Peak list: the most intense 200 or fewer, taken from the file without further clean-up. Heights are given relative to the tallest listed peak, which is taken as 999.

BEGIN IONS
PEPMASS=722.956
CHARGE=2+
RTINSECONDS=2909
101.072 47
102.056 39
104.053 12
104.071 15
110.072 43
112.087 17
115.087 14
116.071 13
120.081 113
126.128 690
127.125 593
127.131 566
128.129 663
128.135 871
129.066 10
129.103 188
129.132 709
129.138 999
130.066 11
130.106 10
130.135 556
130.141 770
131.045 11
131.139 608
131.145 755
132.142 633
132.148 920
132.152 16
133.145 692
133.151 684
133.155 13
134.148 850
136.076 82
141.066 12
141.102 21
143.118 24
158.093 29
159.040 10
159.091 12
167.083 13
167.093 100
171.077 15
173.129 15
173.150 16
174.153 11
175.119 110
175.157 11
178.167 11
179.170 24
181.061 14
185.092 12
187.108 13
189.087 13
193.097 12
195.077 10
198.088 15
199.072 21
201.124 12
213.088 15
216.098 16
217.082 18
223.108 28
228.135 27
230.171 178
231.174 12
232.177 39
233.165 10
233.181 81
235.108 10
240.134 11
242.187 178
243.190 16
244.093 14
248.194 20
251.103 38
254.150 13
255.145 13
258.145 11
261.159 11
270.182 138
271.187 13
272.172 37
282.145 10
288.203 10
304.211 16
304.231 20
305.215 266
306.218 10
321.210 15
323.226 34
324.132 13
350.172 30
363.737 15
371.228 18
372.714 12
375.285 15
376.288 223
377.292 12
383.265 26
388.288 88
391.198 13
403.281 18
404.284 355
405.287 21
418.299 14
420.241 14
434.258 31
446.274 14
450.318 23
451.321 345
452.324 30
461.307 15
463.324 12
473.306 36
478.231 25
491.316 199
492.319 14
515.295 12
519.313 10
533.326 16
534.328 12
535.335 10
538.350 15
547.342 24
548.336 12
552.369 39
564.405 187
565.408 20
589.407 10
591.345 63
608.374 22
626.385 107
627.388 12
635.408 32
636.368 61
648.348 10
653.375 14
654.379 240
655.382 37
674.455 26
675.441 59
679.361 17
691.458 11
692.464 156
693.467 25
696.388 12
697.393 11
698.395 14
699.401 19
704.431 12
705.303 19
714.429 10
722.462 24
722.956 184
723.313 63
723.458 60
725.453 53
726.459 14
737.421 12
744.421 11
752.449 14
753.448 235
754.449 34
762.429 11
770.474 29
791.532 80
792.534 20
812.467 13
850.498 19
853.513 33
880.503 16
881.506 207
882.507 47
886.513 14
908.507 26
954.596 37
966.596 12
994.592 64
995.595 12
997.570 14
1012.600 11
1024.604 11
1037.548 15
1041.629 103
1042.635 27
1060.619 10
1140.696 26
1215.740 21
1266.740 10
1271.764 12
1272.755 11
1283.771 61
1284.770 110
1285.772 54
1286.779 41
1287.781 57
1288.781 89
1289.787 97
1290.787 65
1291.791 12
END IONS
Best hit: [TMTpro]-VSYVQLK[TMTpro] (confidence 0.99)
PTMs: a TMTpro tag on the N-terminus and a TMTpro tag on K7
Calculated monoisotopic mass: 1443.8946 Da
Backbone bonds with an ion: 6 of 6
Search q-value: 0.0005
Organism: Homo sapiens
Measured neutral mass: 1443.897 Da
Fragment ions: 101.072 Q immonium | 126.128 reporter | 127.125 reporter | 127.131 reporter | 128.129 reporter | 128.135 reporter | 129.132 reporter | 129.138 reporter | 130.135 reporter | 130.141 reporter | 131.139 reporter | 131.145 reporter | 132.142 reporter | 132.148 reporter | 132.152 reporter | 133.145 reporter | 133.151 reporter | 133.155 reporter | 134.148 reporter | 136.076 Y immonium | 223.108 SY-CO internal | 228.135 VQ internal | 251.103 SY internal | 305.215 whole tag | 306.218 whole tag iso1 | 350.172 SYV internal | 376.288 a1 | 377.292 a1 iso1 | 391.198 YVQ internal | 404.284 b1 | 405.287 b1 iso1 | 451.321 y1 | 452.324 y1 iso1 | 463.324 a2 | 473.306 b2-H2O | 478.231 SYVQ internal | 491.316 b2 | 492.319 b2 iso1 | 564.405 y2 | 565.408 y2 iso1 | 626.385 a3 | 627.388 a3 iso1 | 636.368 b3-H2O | 654.379 b3 | 655.382 b3 iso1 | 674.455 y3-H2O | 675.441 y3-NH3 | 692.464 y3 | 693.467 y3 iso1 | 722.956 precursor++ | 723.458 precursor++ iso1 | 725.453 a4 | 726.459 a4 iso1 | 753.448 b4 | 754.449 b4 iso1 | 791.532 y4 | 792.534 y4 iso1 | 853.513 a5 | 881.506 b5 | 882.507 b5 iso1 | 954.596 y5 | 966.596 a6 | 994.592 b6 | 995.595 b6 iso1 | 1024.604 y6-NH3 | 1041.629 y6 | 1042.635 y6 iso1

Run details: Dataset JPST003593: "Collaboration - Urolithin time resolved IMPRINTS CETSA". Species sampled: Homo sapiens. Sample conditions: strain: HEK293; material: cells; fraction: 18. Protein digestion was performed with trypsin. The peptide ions were fragmented by HCD; the mass spectrometer was Q Exactive.